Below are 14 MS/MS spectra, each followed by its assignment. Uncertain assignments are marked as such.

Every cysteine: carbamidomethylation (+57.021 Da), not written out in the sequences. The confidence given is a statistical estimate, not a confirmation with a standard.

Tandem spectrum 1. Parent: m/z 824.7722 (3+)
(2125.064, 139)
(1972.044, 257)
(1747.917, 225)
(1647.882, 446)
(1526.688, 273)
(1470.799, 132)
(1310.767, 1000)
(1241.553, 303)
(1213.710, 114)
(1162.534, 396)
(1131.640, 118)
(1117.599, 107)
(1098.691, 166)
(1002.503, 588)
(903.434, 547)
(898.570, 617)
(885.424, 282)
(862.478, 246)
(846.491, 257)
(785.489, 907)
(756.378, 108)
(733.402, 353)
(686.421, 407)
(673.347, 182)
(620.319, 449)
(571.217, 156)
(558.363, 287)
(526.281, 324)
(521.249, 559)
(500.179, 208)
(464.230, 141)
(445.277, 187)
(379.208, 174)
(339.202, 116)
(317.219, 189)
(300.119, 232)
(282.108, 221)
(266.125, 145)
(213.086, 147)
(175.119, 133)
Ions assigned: 213.086 [int. PD], 266.125 [b3], 282.108 [int. PDS-H2O], 300.119 [int. PDS], 317.219 [y3], 379.208 [b4], 445.277 [y4], 526.281 [b5], 558.363 [y5], 673.347 [b6], 686.421 [y6], 756.378 [b7-H2O], 785.489 [y7], 885.424 [b8-H2O], 898.570 [y8], 903.434 [b8], 1002.503 [b9], 1098.691 [y10], 1162.534 [b10], 1213.710 [y11], 1310.767 [y12], 1470.799 [y13]
Peptide candidates:
  GAHLFFTEVCPDSLLVQLQGIK: 0.99
Mods: only the fixed ones | Theoretical neutral mass: 2471.2883 Da | Bonds covered: 15 of 21 | Protein's organism: Nematostella vectensis

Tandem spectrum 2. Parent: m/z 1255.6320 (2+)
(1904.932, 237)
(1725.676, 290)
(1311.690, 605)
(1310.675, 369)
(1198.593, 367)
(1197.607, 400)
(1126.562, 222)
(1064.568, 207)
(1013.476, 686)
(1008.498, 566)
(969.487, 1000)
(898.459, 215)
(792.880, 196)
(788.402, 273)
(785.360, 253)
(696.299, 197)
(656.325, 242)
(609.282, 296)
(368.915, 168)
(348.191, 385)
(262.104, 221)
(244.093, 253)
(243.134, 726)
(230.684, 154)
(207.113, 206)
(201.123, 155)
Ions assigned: 201.123 [a2], 244.093 [y2-H2O], 262.104 [y2], 348.191 [int. SFL], 609.282 [y5], 656.325 [int. PLTSEQ], 1013.476 [b9], 1126.562 [b10], 1197.607 [b11], 1310.675 [b12]
Peptide candidates:
  DIPLTSEQELALLTDYVSFLEN: 0.90
Mods: none | Theoretical neutral mass: 2509.2476 Da | Bonds covered: 6 of 21 | Protein's organism: Nematostella vectensis

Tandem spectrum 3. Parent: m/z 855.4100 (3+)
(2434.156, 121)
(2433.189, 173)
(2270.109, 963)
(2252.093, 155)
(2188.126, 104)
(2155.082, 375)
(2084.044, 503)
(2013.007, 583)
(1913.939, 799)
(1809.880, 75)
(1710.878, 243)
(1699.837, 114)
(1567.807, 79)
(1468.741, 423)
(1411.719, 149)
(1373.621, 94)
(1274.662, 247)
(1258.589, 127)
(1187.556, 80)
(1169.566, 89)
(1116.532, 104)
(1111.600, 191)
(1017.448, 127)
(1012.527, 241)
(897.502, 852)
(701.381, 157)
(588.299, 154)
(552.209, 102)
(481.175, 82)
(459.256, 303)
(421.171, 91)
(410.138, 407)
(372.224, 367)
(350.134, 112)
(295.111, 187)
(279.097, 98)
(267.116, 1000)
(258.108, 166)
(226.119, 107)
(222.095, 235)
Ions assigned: 226.119 [int. PQ], 258.108 [int. DAA], 267.116 [a2], 279.097 [int. YD], 295.111 [b2], 350.134 [int. YDA], 372.224 [y3], 410.138 [b3], 421.171 [int. YDAA], 459.256 [y4], 481.175 [b4], 552.209 [b5], 588.299 [y5], 701.381 [y6], 897.502 [y8], 1012.527 [y9], 1111.600 [y10], 1274.662 [y11], 1411.719 [y12], 1468.741 [y13], 1567.807 [y14], 1809.880 [y16-NH3], 1913.939 [y17], 2013.007 [y18], 2084.044 [y19], 2155.082 [y20], 2252.093 [y21-H2O], 2270.109 [y21], 2433.189 [y22]
Peptide candidates:
  MYDAAVSQMVGHYVDPVLESPQK: 0.99
Mods: none | Theoretical neutral mass: 2563.2087 Da | Bonds covered: 17 of 22 | Protein's organism: Nematostella vectensis

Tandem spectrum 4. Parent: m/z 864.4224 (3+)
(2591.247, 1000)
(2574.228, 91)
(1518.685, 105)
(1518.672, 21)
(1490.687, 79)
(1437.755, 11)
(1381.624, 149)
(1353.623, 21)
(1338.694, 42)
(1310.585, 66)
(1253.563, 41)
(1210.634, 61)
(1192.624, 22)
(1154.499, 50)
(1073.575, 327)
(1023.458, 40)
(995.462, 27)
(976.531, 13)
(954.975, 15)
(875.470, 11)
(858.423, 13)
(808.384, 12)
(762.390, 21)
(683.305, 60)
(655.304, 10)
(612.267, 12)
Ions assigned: 612.267 [b5], 655.304 [a6], 683.305 [b6], 762.390 [y7], 858.423 [precursor-H2O^3], 875.470 [y8], 954.975 [y18^2], 976.531 [y9], 995.462 [a9], 1023.458 [b9], 1073.575 [y10], 1154.499 [b10], 1192.624 [y11-H2O], 1210.634 [y11], 1253.563 [b11], 1310.585 [b12], 1338.694 [y13], 1353.623 [a13], 1381.624 [b13], 1437.755 [y14], 1490.687 [a14], 1518.685 [b14], 2591.247 [precursor]
Peptide candidates:
  RCGTHAPGWMVGAHPTLAQGMVTR: 0.90
Mods: only the fixed ones | Theoretical neutral mass: 2590.2468 Da | Bonds covered: 11 of 23

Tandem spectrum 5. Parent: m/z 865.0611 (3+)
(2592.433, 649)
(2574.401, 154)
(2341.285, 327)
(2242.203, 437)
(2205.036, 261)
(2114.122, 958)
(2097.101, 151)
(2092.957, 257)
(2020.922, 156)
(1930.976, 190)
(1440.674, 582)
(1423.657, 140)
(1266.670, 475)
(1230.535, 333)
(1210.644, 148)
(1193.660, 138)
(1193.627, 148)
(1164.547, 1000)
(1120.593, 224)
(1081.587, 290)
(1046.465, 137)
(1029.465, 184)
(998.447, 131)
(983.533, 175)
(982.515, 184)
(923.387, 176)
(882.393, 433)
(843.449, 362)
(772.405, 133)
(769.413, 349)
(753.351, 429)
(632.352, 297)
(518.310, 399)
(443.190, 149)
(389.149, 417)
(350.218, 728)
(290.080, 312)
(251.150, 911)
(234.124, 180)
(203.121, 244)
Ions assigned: 203.121 [a2], 753.351 [y6], 882.393 [y7], 1029.465 [y8], 1230.535 [y10], 1423.657 [y12-NH3], 1440.674 [y12]
Peptide candidates:
  VMPYSTVCNTPLSNFESNQNYK: 0.60
  another sequence or form: 0.40

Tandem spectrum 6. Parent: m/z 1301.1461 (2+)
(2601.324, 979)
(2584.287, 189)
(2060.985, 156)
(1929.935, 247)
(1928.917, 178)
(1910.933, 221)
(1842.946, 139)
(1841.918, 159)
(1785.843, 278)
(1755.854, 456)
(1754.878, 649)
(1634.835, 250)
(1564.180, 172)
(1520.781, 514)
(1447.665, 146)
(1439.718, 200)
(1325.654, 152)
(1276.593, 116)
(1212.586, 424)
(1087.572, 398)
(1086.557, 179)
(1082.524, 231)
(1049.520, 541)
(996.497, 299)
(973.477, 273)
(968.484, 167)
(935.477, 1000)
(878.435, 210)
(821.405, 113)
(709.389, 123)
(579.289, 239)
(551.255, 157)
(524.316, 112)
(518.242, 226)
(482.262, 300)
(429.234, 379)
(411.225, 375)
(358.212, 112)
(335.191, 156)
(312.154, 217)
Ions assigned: 335.191 [y3], 411.225 [b4-H2O], 429.234 [b4], 482.262 [y4], 524.316 [b5-H2O], 709.389 [y6], 821.405 [y7-NH3], 935.477 [y8], 1049.520 [y9], 1212.586 [y10], 1325.654 [y11], 1439.718 [y12], 1754.878 [y15], 1841.918 [y16], 1910.933 [y17-H2O], 1928.917 [y17], 1929.935 [y17+i]
Peptide candidates:
  VIDTIMSSPFANLYNPENIFTSK: 0.99
Mods: none | Theoretical neutral mass: 2600.2832 Da | Bonds covered: 12 of 22 | Protein's organism: Nematostella vectensis

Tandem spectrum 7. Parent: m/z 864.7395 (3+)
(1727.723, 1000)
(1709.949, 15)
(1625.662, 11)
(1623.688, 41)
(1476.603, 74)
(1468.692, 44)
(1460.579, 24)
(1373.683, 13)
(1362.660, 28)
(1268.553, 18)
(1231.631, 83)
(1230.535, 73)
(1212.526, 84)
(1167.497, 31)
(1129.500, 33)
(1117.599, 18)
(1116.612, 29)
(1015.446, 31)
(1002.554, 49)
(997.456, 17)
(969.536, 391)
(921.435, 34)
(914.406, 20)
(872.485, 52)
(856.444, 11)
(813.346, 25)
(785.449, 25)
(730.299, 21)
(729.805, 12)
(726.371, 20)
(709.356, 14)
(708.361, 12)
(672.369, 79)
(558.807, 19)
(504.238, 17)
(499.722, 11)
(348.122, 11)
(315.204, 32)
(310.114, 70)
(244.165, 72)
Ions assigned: 244.165 [y2], 310.114 [b3], 315.204 [y3], 348.122 [int. TMD], 558.807 [y11^2], 672.369 [y7], 729.805 [b14-H2O^2], 730.299 [b14-NH3^2], 785.449 [y8], 813.346 [b8], 872.485 [y9], 914.406 [b9], 969.536 [y10], 1015.446 [b10], 1116.612 [y11], 1129.500 [b11], 1212.526 [b12-H2O], 1230.535 [b12], 1231.631 [y12], 1362.660 [y13], 1476.603 [b14], 1623.688 [b15]
Peptide candidates:
  DGHPPPPDTTNTMDFPSIGNSVAPK: 0.99
Mods: none | Theoretical neutral mass: 2591.1962 Da | Bonds covered: 14 of 24 | Protein's organism: Nematostella vectensis

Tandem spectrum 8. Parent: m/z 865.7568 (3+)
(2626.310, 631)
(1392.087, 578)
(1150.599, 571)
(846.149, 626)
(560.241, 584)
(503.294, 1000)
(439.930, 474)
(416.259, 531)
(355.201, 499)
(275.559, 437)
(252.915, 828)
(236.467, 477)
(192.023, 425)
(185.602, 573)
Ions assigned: 416.259 [y3], 503.294 [y4], 560.241 [b5], 1150.599 [y9]
Peptide candidates:
  [Gln->pyro-Glu]-QTAFEQGAGSEGTVVLEEYLSQLR: 0.60
  another sequence or form: 0.40

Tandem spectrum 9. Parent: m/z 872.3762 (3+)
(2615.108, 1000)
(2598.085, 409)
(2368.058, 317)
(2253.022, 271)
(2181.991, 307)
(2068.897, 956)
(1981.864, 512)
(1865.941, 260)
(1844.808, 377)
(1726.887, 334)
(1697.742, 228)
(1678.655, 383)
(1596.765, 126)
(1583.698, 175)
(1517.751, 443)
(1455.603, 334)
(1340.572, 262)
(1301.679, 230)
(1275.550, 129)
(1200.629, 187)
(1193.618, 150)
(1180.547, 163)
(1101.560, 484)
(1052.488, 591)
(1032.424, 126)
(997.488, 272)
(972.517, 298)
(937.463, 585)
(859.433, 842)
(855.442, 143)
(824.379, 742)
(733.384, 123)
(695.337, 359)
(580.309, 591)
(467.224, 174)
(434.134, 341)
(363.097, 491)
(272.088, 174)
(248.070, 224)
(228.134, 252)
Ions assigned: 248.070 [b2], 363.097 [b3], 434.134 [b4], 467.224 [y3], 580.309 [y4], 695.337 [y5], 824.379 [y6], 937.463 [y7], 1032.424 [b9], 1052.488 [y8], 1180.547 [y9], 1275.550 [b11], 1340.572 [y10], 1455.603 [y11], 1583.698 [y12], 1678.655 [b14], 1697.742 [y13], 1844.808 [y14], 1981.864 [y15], 2068.897 [y16], 2181.991 [y17], 2253.022 [y18], 2368.058 [y19], 2615.108 [precursor]
Peptide candidates:
  SCDALSHFNKDCQDIEDLYER: 0.99
Mods: only the fixed ones | Theoretical neutral mass: 2614.1064 Da | Bonds covered: 17 of 20 | Protein's organism: Nematostella vectensis

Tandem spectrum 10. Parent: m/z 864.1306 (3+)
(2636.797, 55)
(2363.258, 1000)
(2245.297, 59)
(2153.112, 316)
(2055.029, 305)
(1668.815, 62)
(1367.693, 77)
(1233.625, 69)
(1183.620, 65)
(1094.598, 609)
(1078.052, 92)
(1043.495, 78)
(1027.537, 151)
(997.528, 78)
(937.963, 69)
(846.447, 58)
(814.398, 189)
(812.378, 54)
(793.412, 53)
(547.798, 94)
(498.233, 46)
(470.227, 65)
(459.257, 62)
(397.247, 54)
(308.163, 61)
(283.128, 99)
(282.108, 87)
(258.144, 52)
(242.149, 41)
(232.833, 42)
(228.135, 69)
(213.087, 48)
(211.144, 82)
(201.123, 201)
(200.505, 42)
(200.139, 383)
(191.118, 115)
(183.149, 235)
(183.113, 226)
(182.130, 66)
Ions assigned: 183.113 [int. SL-H2O], 183.149 [int. PI-CO], 200.139 [a2], 201.123 [int. SL], 211.144 [int. PI], 228.135 [b2], 242.149 [int. IQ], 308.163 [b3-NH3], 397.247 [int. PIVS], 547.798 [y10^2], 997.528 [y9], 1027.537 [y18^2], 1094.598 [y10], 1367.693 [y12], 2153.112 [y19], 2363.258 [y21]
Peptide candidates:
  QVPIVSSLVNWWSPPPKDSIQGR: 0.90
Mods: none | Theoretical neutral mass: 2589.3704 Da | Bonds covered: 6 of 22 | Protein's organism: Nematostella vectensis

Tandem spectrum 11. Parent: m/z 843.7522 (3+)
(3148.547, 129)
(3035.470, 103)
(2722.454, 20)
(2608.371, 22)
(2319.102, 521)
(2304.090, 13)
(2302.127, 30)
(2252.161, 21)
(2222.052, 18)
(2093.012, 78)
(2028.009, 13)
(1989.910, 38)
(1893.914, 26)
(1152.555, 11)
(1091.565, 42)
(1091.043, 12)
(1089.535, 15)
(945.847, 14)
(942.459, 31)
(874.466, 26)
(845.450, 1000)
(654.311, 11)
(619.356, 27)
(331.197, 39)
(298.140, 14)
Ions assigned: 298.140 [int. PEA], 331.197 [y3], 654.311 [int. PEAQEV], 942.459 [y9], 1089.535 [y10], 1091.565 [b10], 1893.914 [y16], 2093.012 [y18], 2222.052 [y19], 2319.102 [y20]
Peptide candidates:
  PIPEAQEVLNYWFGGPERDPSK: 0.90
Mods: none | Theoretical neutral mass: 2528.2336 Da | Bonds covered: 8 of 21 | Protein's organism: Nematostella vectensis

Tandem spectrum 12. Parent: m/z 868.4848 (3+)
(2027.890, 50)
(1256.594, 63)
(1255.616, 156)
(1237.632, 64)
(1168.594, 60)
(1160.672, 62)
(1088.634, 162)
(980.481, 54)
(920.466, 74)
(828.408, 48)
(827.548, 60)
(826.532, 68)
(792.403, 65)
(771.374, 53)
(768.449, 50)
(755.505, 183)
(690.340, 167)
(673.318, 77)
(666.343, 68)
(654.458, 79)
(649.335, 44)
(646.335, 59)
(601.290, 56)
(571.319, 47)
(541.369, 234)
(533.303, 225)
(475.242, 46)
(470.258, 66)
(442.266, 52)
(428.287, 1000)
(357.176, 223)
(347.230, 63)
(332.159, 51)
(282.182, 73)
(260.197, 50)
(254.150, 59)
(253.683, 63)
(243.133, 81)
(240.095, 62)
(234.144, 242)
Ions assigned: 243.133 [b2], 260.197 [y2], 282.182 [int. IPA], 357.176 [b3], 428.287 [y4], 442.266 [a4], 470.258 [b4], 541.369 [y5], 654.458 [y6], 673.318 [b6-NH3], 690.340 [b6], 755.505 [y7], 826.532 [y8], 1088.634 [y10]
Peptide candidates:
  IENIGYLSIEQALADFATLIPALK: 0.90
Mods: none | Theoretical neutral mass: 2602.4258 Da | Bonds covered: 11 of 23

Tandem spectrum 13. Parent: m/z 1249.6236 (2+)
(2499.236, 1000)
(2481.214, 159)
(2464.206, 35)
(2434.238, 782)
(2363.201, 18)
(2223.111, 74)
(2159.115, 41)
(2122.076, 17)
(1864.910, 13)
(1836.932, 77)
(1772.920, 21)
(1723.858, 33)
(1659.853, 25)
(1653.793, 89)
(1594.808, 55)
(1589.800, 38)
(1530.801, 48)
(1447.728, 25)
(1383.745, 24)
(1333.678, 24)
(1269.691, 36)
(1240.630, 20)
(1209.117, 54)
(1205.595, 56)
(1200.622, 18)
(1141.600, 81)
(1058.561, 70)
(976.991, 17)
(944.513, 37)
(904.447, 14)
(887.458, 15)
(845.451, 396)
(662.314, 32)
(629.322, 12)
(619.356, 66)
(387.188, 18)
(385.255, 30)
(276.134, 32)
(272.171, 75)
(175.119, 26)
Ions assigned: 175.119 [y1], 272.171 [y2], 276.134 [b2], 385.255 [y3], 387.188 [int. TGLD], 619.356 [y5], 662.314 [b6], 845.451 [y7], 904.447 [b8], 944.513 [y8], 1058.561 [y9], 1141.600 [y10-CH4SO], 1205.595 [y10], 1240.630 [precursor-H2O^2], 1269.691 [y11-CH4SO], 1333.678 [y11], 1383.745 [y12-CH4SO], 1447.728 [y12], 1530.801 [y13-CH4SO], 1589.800 [b14-CH4SO], 1594.808 [y13], 1653.793 [b14], 1659.853 [y14-CH4SO], 1723.858 [y14], 1836.932 [y15], 2122.076 [y18], 2159.115 [y19-CH4SO], 2223.111 [y19]
Peptide candidates:
  FQTGLDLEFNKM[Oxidation]NVPESFLPR: 0.99
Mods: oxidation on M12 | Theoretical neutral mass: 2497.2311 Da | Bonds covered: 15 of 20 | Protein's organism: Nematostella vectensis

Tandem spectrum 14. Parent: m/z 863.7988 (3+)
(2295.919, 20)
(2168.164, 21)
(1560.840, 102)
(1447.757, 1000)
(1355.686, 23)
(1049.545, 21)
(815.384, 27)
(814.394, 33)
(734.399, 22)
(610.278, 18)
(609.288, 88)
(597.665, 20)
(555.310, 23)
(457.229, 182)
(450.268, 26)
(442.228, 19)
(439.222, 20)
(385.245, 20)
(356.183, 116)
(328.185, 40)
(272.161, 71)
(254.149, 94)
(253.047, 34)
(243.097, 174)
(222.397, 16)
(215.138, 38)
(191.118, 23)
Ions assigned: 215.138 [int. LT], 243.097 [b2], 254.149 [int. TLG-H2O], 272.161 [int. TLG], 328.185 [a3], 356.183 [b3], 385.245 [int. LGTI], 439.222 [b4-H2O], 450.268 [y4], 457.229 [b4], 734.399 [y6], 1049.545 [y9], 1447.757 [y13], 1560.840 [y14]
Peptide candidates:
  [Acetyl]-AELTSTLGTIIPTSLSDIFHGFVK: 0.90
Mods: acetylation on the N-terminus | Theoretical neutral mass: 2588.3738 Da | Bonds covered: 8 of 23 | Protein's organism: Nematostella vectensis

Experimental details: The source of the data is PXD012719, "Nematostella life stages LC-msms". Sample: Nematostella vectensis. The proteins had been digested by trypsin. The peptides were measured on Q Exactive. The software merged each recognised isotope cluster into one peak at charge 1.